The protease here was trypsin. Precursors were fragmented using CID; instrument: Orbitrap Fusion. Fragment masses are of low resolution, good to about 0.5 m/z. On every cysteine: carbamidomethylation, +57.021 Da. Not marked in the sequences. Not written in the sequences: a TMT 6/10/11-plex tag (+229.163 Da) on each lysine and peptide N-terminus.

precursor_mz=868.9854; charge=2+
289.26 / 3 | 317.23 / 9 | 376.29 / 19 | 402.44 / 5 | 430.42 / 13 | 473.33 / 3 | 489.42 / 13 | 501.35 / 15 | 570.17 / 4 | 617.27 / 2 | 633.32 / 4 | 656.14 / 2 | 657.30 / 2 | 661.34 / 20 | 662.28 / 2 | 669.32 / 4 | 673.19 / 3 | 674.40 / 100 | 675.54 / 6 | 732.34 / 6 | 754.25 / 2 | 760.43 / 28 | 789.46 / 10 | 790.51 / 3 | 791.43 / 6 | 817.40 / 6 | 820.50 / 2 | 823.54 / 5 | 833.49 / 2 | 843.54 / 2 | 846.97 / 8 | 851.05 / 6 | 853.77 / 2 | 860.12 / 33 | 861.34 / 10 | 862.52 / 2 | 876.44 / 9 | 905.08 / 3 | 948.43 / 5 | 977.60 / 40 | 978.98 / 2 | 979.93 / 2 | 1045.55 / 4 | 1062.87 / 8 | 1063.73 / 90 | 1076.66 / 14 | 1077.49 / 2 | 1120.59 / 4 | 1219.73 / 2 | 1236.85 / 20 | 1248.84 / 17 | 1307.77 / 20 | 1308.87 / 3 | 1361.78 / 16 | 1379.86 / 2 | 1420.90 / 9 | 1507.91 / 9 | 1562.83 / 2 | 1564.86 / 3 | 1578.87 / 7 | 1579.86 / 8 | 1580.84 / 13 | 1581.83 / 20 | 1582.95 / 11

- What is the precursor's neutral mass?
  M = (m/z − 1.00728) × 2 = 1735.956 Da.

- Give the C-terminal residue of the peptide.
  Lysine [K].

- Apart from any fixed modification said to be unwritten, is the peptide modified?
  Negative.

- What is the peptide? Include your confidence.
  SLACVTSDGQLK (very high)

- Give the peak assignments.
  a1 at 289.26, b1 at 317.23, y1 at 376.29, a2 at 402.44, b2 at 430.42, a3 at 473.33, y2 at 489.42, b3 at 501.35, y3 at 617.27, a4 at 633.32, b4 at 661.34, b4 M+1 at 662.28, y4 at 674.40, y4 M+1 at 675.54, a5 at 732.34, b5 at 760.43, y5 at 789.46, y5 M+1 at 790.51, a6 at 833.49, b6-H2O at 843.54, prec-H2O++ at 860.12, y6 at 876.44, b7 at 948.43, y7 at 977.60, b8-H2O at 1045.55, b8 at 1063.73, y8 at 1076.66, y8 M+1 at 1077.49, b9 at 1120.59, y9-NH3 at 1219.73, y9 at 1236.85, b10 at 1248.84, y10 at 1307.77, y10 M+1 at 1308.87, b11 at 1361.78, y11 at 1420.90

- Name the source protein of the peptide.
  F-box domain-containing protein (PAPYR_4263, A0ABQ8UM63), residues 514 to 525.

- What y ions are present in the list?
  y1, y2, y3, y4, y5, y6, y7, y8, y9, y10 and y11.